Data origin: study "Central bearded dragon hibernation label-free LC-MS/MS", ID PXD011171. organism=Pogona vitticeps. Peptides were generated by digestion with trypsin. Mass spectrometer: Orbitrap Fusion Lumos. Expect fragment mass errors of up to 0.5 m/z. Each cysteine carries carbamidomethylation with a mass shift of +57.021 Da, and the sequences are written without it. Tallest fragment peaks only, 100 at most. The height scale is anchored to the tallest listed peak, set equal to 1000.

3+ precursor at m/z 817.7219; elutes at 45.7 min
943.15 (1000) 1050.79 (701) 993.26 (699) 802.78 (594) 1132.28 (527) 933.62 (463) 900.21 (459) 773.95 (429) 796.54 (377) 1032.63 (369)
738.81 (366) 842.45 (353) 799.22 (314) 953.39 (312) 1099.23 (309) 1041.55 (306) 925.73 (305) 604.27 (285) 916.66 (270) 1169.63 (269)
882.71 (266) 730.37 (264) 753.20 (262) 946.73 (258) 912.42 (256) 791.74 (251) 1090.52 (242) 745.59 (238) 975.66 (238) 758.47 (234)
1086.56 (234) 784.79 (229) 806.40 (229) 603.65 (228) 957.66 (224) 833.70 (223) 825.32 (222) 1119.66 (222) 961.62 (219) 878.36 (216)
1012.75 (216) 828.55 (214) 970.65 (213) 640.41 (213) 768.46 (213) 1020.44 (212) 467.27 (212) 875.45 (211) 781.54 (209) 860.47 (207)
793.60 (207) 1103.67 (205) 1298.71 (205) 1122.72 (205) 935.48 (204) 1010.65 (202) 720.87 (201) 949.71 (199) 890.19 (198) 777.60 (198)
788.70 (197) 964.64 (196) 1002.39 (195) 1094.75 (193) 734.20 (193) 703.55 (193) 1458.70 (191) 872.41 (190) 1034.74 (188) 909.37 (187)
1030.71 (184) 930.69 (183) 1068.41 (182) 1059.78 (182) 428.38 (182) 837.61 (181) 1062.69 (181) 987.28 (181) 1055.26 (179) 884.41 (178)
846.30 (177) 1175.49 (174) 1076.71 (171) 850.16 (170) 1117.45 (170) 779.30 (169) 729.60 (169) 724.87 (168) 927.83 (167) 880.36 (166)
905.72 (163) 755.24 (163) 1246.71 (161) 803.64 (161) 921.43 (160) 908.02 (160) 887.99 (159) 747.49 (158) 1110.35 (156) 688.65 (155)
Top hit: TSYDVSDSGQLEHVHRPDPIQA
Estimated probability: 99%
Mods: none
Chemical formula: C104H159N31O38
Calculated monoisotopic mass: 2450.1462 Da
Precursor error: -1.0 ppm
Bonds covered: 14 of 21
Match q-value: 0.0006
Measured neutral mass: 2450.144 Da
Order not shown by the fragments: T1-S2, V5-S6, Q10-L11, P17-D18, P19-A22
Peak labels:
mz,ion
428.38,y4
640.41,y6
796.54,y7
933.62,y8
1032.63,y9
1169.63,y10
1298.71,y11
799.22,y14 2+
842.45,y15 2+
900.21,y16 2+
993.26,y18 2+
1050.79,y19 2+
1132.28,y20 2+
467.27,b4
768.46,b7
912.42,b9
828.55,b15 2+
1012.75,b18 2+
884.41,a9